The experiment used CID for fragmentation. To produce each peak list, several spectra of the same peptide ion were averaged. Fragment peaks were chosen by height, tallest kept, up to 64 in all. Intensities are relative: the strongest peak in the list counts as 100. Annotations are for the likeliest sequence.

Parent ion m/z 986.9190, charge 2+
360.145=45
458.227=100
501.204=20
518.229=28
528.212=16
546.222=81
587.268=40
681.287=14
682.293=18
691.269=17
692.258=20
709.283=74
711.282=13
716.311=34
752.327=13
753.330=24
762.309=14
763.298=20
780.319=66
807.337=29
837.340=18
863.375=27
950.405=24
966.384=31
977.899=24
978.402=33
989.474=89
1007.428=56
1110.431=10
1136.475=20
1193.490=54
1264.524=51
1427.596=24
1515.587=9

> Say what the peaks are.
360.145 -> b4 | 458.227 -> y4 | 518.229 -> a5 | 528.212 -> b5-H2O | 546.222 -> b5 | 587.268 -> y5 | 681.287 -> a6 | 691.269 -> b6-H2O | 692.258 -> b6-NH3 | 709.283 -> b6 | 716.311 -> y6 | 752.327 -> a7 | 762.309 -> b7-H2O | 763.298 -> b7-NH3 | 780.319 -> b7 | 807.337 -> y14^2+ | 837.340 -> b8 | 863.375 -> y7 | 950.405 -> y8 | 966.384 -> b9 | 977.899 -> precursor-H2O^2+ | 978.402 -> precursor-H2O^2+ isotope | 1007.428 -> y9 | 1110.431 -> b11 | 1136.475 -> y10 | 1193.490 -> y11 | 1264.524 -> y12 | 1427.596 -> y13 | 1515.587 -> b14

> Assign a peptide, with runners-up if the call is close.
SSNAWYAGEGSFEEPEGR (99%)

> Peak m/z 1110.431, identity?
That's b11 at m/z 1110.431, in other words the first 11 residues (SSNAWYAGEGS), charge 1+.

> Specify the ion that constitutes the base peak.
The peak at m/z 458.227 is y4: the last 4 residues (PEGR), charge 1+.